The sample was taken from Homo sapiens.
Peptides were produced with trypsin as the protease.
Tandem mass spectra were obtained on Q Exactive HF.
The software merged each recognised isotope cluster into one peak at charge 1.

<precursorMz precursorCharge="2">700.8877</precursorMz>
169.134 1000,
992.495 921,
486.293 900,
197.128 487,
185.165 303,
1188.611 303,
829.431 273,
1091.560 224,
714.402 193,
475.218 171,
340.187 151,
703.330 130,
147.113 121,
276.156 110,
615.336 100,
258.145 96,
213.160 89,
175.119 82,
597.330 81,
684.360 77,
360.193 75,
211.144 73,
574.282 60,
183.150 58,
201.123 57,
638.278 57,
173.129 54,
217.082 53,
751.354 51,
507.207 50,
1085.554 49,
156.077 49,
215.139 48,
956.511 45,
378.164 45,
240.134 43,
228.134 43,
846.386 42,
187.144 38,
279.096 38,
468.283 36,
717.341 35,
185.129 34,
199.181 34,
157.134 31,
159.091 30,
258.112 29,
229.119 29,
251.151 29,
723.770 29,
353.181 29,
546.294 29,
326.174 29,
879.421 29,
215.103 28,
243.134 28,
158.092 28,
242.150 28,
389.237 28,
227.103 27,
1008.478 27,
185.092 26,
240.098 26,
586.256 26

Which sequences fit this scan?
LVPVYDVEPLEK
ID confidence: 0.99

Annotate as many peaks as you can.
y1 147.113, internal-VP-CO 169.134, internal-PL-CO 183.150, a2 185.165, internal-VP 197.128, internal-VE-CO 201.123, internal-PL 211.144, b2 213.160, internal-DV 215.103, internal-LE-CO 215.139, internal-EP 227.103, internal-VE 229.119, internal-LE 243.134, y2-H2O 258.145, y2 276.156, internal-YD 279.096, internal-EPL 340.187, internal-PVY 360.193, internal-VYD 378.164, y3 389.237, y4-H2O 468.283, internal-PVYD 475.218, y4 486.293, internal-YDVE 507.207, y5-H2O 597.330, y5 615.336, internal-PVYDVE 703.330, y6 714.402, y7 829.431, y8 992.495, y9 1091.560, y10 1188.611

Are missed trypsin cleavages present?
No missed sites.

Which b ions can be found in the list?
b2.

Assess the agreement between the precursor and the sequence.
Compared with the calculated m/z (700.8872), the error amounts to +0.7 ppm.